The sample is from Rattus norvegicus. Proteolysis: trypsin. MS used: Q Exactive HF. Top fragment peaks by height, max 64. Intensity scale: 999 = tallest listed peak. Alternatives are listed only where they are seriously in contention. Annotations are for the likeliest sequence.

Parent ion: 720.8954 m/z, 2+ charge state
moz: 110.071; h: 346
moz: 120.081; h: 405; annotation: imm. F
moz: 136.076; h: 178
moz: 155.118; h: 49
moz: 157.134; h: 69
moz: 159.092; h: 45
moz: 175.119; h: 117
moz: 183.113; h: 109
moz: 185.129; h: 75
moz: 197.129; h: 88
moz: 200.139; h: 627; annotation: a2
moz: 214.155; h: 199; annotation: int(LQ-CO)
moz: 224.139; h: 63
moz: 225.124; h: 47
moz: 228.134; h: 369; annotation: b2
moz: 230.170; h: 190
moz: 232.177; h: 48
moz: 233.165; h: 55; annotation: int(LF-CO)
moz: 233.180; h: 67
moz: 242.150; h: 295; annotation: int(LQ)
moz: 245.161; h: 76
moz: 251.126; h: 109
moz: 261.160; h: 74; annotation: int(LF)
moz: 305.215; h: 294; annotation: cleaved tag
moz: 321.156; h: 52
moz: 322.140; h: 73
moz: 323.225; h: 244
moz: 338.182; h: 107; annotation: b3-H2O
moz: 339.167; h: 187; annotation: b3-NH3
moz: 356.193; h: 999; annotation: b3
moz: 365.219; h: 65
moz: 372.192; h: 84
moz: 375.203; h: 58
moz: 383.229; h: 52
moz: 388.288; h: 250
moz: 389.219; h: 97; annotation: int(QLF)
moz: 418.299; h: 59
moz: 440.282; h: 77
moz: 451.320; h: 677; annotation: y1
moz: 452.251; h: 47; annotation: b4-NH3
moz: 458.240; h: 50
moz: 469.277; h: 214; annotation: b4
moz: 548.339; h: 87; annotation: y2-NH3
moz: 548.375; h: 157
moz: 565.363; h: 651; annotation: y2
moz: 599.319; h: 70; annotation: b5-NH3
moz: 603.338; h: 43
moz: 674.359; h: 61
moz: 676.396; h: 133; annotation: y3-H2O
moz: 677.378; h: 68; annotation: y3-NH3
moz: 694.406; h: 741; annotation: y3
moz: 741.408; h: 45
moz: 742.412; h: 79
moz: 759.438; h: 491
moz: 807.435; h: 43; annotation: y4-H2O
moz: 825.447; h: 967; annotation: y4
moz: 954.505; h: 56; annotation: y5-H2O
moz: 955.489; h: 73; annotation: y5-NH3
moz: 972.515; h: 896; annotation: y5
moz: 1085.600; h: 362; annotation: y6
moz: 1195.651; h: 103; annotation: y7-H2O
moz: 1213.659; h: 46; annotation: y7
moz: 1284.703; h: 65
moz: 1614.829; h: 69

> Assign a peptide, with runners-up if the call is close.
* NLQLFMENK(+304.21) (very high)

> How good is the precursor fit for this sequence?
Expected m/z 720.8956; deviation -0.3 ppm.